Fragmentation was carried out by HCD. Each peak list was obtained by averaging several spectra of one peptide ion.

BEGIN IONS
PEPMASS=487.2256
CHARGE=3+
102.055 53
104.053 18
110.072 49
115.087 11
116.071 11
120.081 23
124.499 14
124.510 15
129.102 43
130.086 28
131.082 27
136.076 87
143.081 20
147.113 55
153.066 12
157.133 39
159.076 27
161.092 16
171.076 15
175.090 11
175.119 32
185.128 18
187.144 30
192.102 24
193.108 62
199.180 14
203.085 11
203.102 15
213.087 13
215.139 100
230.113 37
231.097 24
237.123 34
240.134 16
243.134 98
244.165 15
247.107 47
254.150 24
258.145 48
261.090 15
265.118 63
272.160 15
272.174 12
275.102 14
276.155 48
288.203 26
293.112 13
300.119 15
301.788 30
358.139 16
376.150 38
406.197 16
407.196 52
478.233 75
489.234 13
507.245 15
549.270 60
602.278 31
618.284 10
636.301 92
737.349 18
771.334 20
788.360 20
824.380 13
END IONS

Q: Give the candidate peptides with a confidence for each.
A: IEYTESTSAAMEK (prob. 0.99)

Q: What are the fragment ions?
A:
- 215.139: a2
- 243.134: b2
- 136.076: immonium Y
- 478.233: y4
- 265.118: int. YT
- 549.270: y5
- 147.113: y1
- 102.055: immonium E
- 407.196: y3
- 258.145: y2-H2O
- 276.155: y2
- 247.107: int. YT-H2O
- 129.102: y1-H2O
- 230.113: int. SAA
- 237.123: int. YT-CO
- 130.086: y1-NH3
- 131.082: int. SA-CO
- 159.076: int. SA
- 231.097: int. TE
- 143.081: int. AA
- 737.349: y7
- 104.053: immonium M
- 406.197: b3
- 203.102: int. TE-CO
- 261.090: int. ME
- 507.245: b4
- 275.102: int. EY-H2O
- 213.087: int. TE-H2O
- 293.112: int. EY
- 489.234: b4-H2O
- 203.085: int. AM
- 115.087: int. AA-CO
- 175.090: int. AM-CO

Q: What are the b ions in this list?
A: b2, b3 and b4.

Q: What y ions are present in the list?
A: y1, y2, y3, y4, y5 and y7.